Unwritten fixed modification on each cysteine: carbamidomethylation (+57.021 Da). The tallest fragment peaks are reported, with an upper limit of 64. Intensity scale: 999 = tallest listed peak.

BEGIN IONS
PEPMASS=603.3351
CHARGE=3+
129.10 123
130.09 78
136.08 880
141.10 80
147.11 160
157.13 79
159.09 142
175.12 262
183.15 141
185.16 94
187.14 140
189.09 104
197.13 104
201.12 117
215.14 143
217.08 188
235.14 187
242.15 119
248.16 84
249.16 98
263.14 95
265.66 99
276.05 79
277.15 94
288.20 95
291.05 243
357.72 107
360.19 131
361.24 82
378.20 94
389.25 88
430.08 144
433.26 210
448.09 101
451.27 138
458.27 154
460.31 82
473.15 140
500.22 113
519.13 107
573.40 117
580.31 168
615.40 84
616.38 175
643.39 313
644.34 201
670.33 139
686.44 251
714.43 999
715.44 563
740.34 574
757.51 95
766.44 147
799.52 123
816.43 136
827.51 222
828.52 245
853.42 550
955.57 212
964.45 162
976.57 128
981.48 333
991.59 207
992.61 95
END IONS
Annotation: 136.08 is Imm-Y, 175.12 is y1, 242.15 is int(IQ), 249.16 is int(LY-CO), 265.66 is b4++, 277.15 is int(LY), 288.20 is y2, 357.72 is b6++, 433.26 is b3, 451.27 is y3, 580.31 is y4, 615.40 is a5, 643.39 is b5, 686.44 is a6, 714.43 is b6, 715.44 is b6 M+1, 740.34 is y5, 799.52 is a7, 827.51 is b7, 853.42 is y6, 955.57 is b8, 964.45 is y7-NH3, 981.48 is y7
Best hit: RLYPLAIQICEYLR
Confidence: 0.99
Modifications: only the fixed ones
Precursor mass error: +1.1 ppm
Matched intensity: 56%
Backbone bonds with an ion: 11 of 13
From protein: Vacuolar protein sorting-associated protein 16 homolog (VPS16, Q9H269)
Protein's organism: Homo sapiens
Observed mass: 1806.983 Da

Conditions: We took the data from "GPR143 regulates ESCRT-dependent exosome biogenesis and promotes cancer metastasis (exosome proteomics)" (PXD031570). This one is from Homo sapiens. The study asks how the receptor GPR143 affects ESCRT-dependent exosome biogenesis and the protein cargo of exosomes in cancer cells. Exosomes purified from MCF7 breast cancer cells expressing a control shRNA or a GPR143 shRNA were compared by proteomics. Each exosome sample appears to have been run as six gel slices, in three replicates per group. The sample: strain: MCF7; material: exosomes. The instrument was Q Exactive.